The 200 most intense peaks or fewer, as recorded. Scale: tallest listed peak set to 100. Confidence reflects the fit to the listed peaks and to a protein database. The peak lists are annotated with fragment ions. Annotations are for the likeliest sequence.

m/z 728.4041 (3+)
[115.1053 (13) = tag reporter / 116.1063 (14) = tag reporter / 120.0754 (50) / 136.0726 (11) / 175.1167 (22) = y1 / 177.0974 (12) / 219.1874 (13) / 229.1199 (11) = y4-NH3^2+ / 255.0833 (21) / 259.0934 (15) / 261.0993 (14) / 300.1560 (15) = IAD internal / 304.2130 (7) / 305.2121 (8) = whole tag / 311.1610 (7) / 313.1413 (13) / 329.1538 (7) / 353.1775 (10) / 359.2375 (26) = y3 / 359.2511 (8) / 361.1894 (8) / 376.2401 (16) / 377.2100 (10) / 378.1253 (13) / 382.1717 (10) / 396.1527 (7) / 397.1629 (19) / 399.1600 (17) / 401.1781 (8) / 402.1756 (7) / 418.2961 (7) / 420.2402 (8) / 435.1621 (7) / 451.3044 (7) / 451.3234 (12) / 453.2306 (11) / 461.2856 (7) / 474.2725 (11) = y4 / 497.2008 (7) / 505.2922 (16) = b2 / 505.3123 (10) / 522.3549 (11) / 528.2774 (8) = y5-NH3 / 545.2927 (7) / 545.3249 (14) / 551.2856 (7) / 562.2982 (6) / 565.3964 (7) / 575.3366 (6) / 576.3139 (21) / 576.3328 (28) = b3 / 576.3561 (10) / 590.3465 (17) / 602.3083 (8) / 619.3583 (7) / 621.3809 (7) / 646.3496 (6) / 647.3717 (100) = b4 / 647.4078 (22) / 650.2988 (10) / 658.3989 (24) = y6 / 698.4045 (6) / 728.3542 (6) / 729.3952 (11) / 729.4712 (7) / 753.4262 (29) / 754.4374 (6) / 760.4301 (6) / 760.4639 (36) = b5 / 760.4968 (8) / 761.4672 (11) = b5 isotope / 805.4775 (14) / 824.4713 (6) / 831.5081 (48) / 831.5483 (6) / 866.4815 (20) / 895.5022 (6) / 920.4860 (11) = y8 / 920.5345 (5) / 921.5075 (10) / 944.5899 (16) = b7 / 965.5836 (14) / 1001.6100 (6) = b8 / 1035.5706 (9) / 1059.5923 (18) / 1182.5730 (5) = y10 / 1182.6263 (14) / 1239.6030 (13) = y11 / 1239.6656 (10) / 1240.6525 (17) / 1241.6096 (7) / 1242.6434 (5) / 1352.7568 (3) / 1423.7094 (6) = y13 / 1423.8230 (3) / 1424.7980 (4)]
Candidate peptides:
1) [iTRAQ8plex]-AEAAIAIGFDDFIADALR: 99%
Precursor error: +15.0 ppm
Matched intensity: 32%
Backbone bonds with an ion: 11 of 17
Neutral mass: 2182.190 Da
Stretches of unproven order: A1-E2, A6-I7, F9-D10, D11-F12, I13-A14, A16-L17

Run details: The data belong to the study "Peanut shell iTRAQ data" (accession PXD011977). Biological source: Arachis hypogaea. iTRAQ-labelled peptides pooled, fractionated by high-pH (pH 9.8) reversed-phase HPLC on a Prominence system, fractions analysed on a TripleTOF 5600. Recorded for this sample: run type: fraction series; material: shell; extract: high-pH reversed-phase peptide fraction; itraq channels: mixed treatment conditions. Proteins were digested with trypsin. The experiment used TripleTOF 5600 as its mass spectrometer.